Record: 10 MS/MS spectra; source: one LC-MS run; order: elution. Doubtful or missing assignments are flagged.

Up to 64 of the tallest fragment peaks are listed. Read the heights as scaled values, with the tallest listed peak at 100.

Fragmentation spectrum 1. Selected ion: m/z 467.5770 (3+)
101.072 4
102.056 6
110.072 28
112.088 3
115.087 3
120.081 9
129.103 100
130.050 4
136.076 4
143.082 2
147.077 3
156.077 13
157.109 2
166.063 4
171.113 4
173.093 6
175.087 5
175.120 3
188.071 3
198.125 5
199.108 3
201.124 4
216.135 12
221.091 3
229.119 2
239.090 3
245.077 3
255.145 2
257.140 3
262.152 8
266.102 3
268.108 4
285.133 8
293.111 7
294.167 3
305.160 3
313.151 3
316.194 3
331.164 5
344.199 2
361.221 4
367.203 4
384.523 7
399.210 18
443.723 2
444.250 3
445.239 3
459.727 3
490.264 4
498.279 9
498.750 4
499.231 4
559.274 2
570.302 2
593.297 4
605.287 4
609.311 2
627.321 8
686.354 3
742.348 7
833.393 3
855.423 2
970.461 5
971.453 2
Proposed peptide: SKSKDIDEVSRH
Probability correct: 0.99
Specificity: one end was not made by the enzyme
Fragment ions: {"Imm-H": 110.072, "y3": 399.210, "y1": 156.077, "b2": 216.135, "y4": 498.279, "y5": 627.321, "y6": 742.348, "Imm-E": 102.056, "y8": 970.461, "internal SKD": 331.164, "b2-H2O": 198.125, "y10^2": 593.297, "Imm-R-NH3": 112.088, "b2-NH3": 199.108, "y2-H2O": 294.167, "y5-H2O^2": 305.160, "internal SKD-H2O": 313.151, "b3-H2O^2": 143.082, "y5-H2O": 609.311}

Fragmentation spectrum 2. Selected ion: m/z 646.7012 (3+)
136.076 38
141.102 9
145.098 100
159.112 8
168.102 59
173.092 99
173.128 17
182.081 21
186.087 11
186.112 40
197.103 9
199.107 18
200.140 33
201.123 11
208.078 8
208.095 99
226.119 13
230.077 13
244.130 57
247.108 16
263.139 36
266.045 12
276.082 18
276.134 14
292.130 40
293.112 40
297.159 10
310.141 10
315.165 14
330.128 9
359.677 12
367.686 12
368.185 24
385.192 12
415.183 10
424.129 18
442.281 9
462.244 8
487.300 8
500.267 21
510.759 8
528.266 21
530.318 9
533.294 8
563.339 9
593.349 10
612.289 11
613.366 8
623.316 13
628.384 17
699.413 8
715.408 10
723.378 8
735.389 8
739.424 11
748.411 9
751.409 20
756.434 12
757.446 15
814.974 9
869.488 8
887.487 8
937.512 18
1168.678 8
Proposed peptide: TAAAKKGATSISVKNAKQY picked at isotope +1
Probability correct: 0.99
Fragment ions: {"a2": 145.098, "b2": 173.092, "b3": 244.130, "y2-H2O": 292.130, "y2-NH3": 293.112, "Imm-Y": 136.076, "y1": 182.081, "y6": 751.409, "y8": 937.512, "b7": 628.384, "b4": 315.165, "y5": 623.316, "b3-H2O": 226.119, "y2": 310.141, "b4-H2O": 297.159, "internal KNAK": 442.281, "b8": 699.413, "b10-H2O": 869.488, "b10": 887.487, "b13-H2O": 1168.678}

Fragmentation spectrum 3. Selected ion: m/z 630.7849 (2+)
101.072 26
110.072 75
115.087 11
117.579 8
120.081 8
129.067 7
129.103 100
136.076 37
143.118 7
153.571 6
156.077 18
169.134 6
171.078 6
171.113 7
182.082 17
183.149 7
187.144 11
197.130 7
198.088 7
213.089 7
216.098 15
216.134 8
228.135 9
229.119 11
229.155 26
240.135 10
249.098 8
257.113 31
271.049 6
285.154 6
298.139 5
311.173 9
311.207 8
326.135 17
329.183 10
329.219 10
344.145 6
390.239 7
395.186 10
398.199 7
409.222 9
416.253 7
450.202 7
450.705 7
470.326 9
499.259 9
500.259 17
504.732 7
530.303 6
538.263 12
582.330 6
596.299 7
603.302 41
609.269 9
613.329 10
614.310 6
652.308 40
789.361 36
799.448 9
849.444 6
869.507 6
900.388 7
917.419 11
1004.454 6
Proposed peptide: [Formyl]-DLSQHNERAY
Probability correct: 0.85
Fragment ions: {"Imm-H": 110.072, "y5": 652.308, "Imm-Y": 136.076, "y6": 789.361, "b2": 257.113, "Imm-Q": 101.072, "y1": 182.082, "b3-H2O": 326.135, "y4": 538.263, "a2": 229.119, "y7": 917.419, "y6^2": 395.186, "internal LSQ": 329.183, "internal LSQ-H2O": 311.173, "b5": 609.269, "y3": 409.222, "y7-NH3^2": 450.705, "b8^2": 504.732, "y7-NH3": 900.388, "y7-H2O^2": 450.202, "y8": 1004.454, "b3": 344.145}

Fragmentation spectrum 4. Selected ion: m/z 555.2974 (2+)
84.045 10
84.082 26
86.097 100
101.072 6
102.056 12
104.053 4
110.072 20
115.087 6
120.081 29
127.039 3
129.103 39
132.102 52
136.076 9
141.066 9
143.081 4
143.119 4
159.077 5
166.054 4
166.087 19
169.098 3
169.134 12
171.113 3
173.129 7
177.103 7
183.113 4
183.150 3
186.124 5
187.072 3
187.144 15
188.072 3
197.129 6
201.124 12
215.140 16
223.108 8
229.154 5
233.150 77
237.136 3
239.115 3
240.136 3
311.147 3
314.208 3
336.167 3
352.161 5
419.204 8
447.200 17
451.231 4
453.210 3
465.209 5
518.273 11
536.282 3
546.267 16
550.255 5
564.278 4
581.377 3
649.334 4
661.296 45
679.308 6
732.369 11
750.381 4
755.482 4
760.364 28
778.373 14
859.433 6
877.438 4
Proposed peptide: EPTHVDVVTL
Probability correct: 0.99
Specificity: one end was not made by the enzyme
Fragment ions: {"Imm-L/I": 86.097, "y2": 233.150, "y1": 132.102, "b6-H2O": 661.296, "b7-H2O": 760.364, "Imm-H": 110.072, "b4-H2O": 447.200, "y2-H2O": 215.140, "b5-H2O": 546.267, "b7": 778.373, "a1": 102.056, "internal VT": 201.124, "Imm-E-H2O": 84.045, "internal VT-CO": 173.129, "b8-H2O": 859.433, "b6": 679.308, "internal HVD": 352.161, "b4": 465.209, "b8": 877.438, "a7": 750.381, "internal PTHVDV": 649.334, "internal VT-H2O": 183.113, "internal HVDV": 451.231, "b5": 564.278, "y3-H2O": 314.208, "internal HV": 237.136, "internal PTH": 336.167, "internal TH": 239.115, "a5": 536.282, "internal THVD": 453.210}

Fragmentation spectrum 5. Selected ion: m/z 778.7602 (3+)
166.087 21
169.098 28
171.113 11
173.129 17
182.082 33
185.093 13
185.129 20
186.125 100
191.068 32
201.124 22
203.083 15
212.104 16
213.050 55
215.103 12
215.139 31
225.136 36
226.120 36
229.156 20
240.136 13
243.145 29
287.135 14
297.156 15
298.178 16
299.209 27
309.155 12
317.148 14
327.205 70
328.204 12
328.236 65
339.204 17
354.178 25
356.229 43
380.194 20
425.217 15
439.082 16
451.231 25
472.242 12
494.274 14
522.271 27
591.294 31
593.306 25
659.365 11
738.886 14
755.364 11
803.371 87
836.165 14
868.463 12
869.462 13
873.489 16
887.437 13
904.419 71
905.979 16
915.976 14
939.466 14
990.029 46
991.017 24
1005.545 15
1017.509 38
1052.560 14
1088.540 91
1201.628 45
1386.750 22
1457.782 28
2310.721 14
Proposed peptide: GKGLPAGPGAAAGKIALTPDRAVDM
Probability correct: 0.99
Specificity: one end was not made by the enzyme
Fragment ions: {"b2": 186.125, "y10": 1088.540, "y7": 803.371, "y8": 904.419, "a4": 328.236, "y21^2": 990.029, "y11": 1201.628, "b4": 356.229, "y9": 1017.509, "b3-NH3": 226.120, "b3-H2O": 225.136, "internal LT": 215.139, "y5": 591.294, "b3": 243.145, "b2-NH3": 169.098, "y14": 1457.782, "internal KGL": 299.209, "internal PAGPGA": 451.231, "y13": 1386.750, "internal PAGPG": 380.194, "internal IA": 185.129, "b4-NH3": 339.204, "internal GPG": 212.104, "y19^2": 905.979, "internal PGAA": 297.156, "internal PGAAAG": 425.217, "b13": 1005.545, "b13-H2O^2": 494.274, "y18-H2O^2": 868.463, "internal VD": 215.103, "internal GL": 171.113}

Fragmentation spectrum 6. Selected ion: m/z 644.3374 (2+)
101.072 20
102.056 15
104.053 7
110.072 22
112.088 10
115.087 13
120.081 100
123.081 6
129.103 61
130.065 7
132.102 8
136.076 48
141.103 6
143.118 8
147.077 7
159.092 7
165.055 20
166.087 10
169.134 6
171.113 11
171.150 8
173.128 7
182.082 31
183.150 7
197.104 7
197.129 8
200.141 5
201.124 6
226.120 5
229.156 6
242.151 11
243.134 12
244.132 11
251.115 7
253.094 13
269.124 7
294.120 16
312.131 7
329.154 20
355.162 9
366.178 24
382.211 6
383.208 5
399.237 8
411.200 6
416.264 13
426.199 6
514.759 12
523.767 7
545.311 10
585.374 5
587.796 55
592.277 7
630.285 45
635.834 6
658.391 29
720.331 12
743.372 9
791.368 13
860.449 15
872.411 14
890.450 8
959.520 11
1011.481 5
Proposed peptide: [Formyl]-SGRVSDLERQL
Probability correct: 0.80
Fragment ions: {"b6": 630.285, "y5": 658.391, "b3": 329.154, "Imm-Q": 101.072, "y7": 860.449, "Imm-E": 102.056, "b8": 872.411, "y3": 416.264, "y2-NH3": 243.134, "b9^2": 514.759, "y8": 959.520, "y2-H2O": 242.151, "y4": 545.311, "Imm-R-NH3": 112.088, "b7": 743.372, "y1": 132.102, "y3-NH3": 399.237, "b3-NH3": 312.131, "b4-NH3": 411.200, "p-NH3^2": 635.834, "b9-NH3": 1011.481}

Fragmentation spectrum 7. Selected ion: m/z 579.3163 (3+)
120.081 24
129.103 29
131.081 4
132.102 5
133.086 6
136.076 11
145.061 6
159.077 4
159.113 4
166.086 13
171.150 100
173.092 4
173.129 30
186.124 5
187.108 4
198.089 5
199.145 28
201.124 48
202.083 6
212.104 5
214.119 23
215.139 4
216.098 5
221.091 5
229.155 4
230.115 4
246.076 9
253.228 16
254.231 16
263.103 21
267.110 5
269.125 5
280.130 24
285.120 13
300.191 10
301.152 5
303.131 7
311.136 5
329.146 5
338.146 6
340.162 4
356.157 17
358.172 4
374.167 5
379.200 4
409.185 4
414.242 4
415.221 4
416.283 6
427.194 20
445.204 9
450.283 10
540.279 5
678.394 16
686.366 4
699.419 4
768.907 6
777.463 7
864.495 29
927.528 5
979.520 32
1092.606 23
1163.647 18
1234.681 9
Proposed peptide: VVSGGTAALDSVVERKF picked at isotope +1
Probability correct: 0.90
Fragment ions: {"a2": 171.150, "y8": 979.520, "y7": 864.495, "b2": 199.145, "Imm-F": 120.081, "y9": 1092.606, "y10": 1163.647, "y5": 678.394, "y1": 166.086, "y3": 450.283, "y11": 1234.681, "y6": 777.463, "internal SGGT": 303.131, "y15^2": 768.907, "internal SG": 145.061, "internal SGG": 202.083, "internal GGT-H2O": 198.089, "internal GGT": 216.098, "internal GTA-H2O": 212.104, "internal VSGG": 301.152, "internal VS-CO": 159.113, "internal GT": 159.077, "internal VS": 187.108, "internal GTA": 230.115, "internal LDSV": 415.221, "internal TA": 173.092, "internal GT-CO": 131.081}

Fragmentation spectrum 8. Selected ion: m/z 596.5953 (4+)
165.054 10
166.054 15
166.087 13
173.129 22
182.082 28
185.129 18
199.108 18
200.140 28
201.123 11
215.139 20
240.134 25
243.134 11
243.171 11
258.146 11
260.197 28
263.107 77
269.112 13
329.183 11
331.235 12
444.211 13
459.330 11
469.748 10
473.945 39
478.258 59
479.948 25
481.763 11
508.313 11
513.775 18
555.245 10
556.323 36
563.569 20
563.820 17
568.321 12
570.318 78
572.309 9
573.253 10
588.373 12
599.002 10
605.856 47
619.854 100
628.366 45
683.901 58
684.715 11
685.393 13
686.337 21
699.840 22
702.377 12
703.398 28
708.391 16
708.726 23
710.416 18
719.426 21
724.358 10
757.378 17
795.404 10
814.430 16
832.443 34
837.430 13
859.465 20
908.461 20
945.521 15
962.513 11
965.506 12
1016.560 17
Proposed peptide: ERAKRQADALVKALEDEKAKL picked at isotope +1
Probability correct: 0.99
Fragment ions: {"b11^2": 619.854, "b10^2": 570.318, "b8^2": 478.258, "b12^2": 683.901, "y7": 832.443, "y6": 703.398, "y2": 260.197, "internal AK": 200.140, "b13^3": 479.948, "internal EK-H2O": 240.134, "b19^3 iso1": 708.726, "b13^2": 719.426, "internal LE-CO": 215.139, "internal AL": 185.129, "b13-H2O^2": 710.416, "b9^2": 513.775, "y9": 1016.560, "y7-H2O": 814.430, "b19^3": 708.391, "y8": 945.521, "internal DEKA": 444.211, "y6-H2O": 685.393, "y3": 331.235, "y5": 588.373, "internal EKA": 329.183, "b18^3": 684.715, "internal LE": 243.134, "internal EK": 258.146, "b17^2": 962.513, "y2-NH3": 243.171, "y4": 459.330, "b16^3": 599.002, "b8-NH3^2": 469.748}

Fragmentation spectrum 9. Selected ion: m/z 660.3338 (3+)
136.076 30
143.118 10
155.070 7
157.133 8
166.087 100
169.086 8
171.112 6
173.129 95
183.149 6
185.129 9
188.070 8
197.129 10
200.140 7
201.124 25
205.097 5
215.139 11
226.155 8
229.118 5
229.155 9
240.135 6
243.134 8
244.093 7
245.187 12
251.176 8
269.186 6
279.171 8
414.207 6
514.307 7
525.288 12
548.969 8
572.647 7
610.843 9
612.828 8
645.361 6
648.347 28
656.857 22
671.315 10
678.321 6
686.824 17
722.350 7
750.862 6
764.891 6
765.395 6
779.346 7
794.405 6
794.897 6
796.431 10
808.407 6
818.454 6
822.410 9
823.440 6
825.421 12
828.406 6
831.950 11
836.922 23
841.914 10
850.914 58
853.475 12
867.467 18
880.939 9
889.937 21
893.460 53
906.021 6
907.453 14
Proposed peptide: SLENEADRVSRDAISGLF
Probability correct: 0.90
Specificity: one end was not made by the enzyme
Fragment ions: {"y1": 166.087, "a2": 173.129, "b16^2": 850.914, "b2": 201.124, "y16^2": 889.937, "b12^2": 686.824, "b17^2": 907.453, "y15^2": 825.421, "internal LE-CO": 215.139, "b16-H2O^2": 841.914, "internal GL-CO": 143.118, "internal AI": 185.129, "y16-H2O^2": 880.939, "b15^2": 822.410, "y11^2": 610.843, "internal AI-CO": 157.133, "y2": 279.171, "internal LE": 243.134, "b13^2": 722.350, "internal EN": 244.093, "internal GL": 171.112, "b12-NH3^2": 678.321}

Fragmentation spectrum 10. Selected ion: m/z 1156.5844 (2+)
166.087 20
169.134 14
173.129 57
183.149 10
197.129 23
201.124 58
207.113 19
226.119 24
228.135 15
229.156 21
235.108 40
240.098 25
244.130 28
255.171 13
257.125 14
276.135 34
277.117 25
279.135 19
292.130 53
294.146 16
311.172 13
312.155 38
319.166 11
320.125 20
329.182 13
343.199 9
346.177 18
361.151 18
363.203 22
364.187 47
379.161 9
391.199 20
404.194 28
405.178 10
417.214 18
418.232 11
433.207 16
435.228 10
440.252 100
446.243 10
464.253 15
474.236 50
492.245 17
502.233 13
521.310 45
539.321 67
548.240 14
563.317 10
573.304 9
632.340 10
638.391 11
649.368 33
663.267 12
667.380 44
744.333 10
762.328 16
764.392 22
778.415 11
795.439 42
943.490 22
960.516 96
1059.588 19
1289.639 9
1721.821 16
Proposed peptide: SIYAGVN[Deamidated]GFLDDVPVDKVQQF
Probability correct: 0.85
Alternative assignments: SIYAGVNGFLDDVPVDKVQQF picked at isotope +1 (confidence 0.05)
Deamidation and a 13C precursor both add about 1 Da.
Fragment ions, assuming the first: {"internal PVDK": 440.252, "y8": 960.516, "internal PVDKV": 539.321, "b2": 201.124, "a2": 173.129, "internal YAG": 292.130, "b5-H2O": 474.236, "b3": 364.187, "internal PVDKVQ": 667.380, "internal DVP": 312.155, "y2-H2O": 276.135, "y5": 649.368, "y3-H2O": 404.194, "y2-NH3": 277.117, "y8-NH3": 943.490, "y6": 764.392, "internal N[Deamidated]GF": 320.125, "internal YAGV": 391.199, "y1": 166.087, "y9": 1059.588, "b4-H2O": 417.214, "b3-H2O": 346.177, "b5": 492.245, "internal N[Deamidated]GFL": 433.207, "y2": 294.146, "internal AGV": 228.135, "a5": 464.253, "y5-NH3": 632.340, "y3-NH3": 405.178, "b4": 435.228, "internal VDK": 343.199, "y11": 1289.639, "b6-H2O": 573.304}

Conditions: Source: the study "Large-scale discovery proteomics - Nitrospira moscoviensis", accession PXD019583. Taxonomy: Nitrospira moscoviensis. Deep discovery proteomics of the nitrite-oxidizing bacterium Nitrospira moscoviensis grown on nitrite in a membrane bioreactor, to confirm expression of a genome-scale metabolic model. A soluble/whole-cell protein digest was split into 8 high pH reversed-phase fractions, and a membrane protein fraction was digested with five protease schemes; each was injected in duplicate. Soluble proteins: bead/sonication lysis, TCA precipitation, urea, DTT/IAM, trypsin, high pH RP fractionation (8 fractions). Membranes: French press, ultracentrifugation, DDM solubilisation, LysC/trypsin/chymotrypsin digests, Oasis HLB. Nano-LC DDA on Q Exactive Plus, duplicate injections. Experimental condition: strain: M-1; genome: NZ_CP011801.1; material: cells; medium: NOB mineral salts medium with nitrite; setting: membrane bioreactor, steady state; extract: membrane protein fraction (DDM solubilised). The protease here was chymotrypsin.